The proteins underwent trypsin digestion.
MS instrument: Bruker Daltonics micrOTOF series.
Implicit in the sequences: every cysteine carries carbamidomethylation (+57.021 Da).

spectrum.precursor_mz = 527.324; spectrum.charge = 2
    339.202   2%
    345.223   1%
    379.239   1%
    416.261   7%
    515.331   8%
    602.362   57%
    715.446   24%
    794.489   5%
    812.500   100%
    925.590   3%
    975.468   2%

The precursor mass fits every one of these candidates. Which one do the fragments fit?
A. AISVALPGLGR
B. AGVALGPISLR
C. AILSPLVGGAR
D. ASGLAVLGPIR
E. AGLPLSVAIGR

Candidate E: AGLPLSVAIGR. Ion matches (b and y): 1 for A, 1 for B, 0 for C, 0 for D and 8 for E.

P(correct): 0.99
Ions assigned:
339.202 → b4
345.223 → y3
416.261 → y4
515.331 → y5
602.362 → y6
715.446 → y7
794.489 → y8-H2O
812.500 → y8
925.590 → y9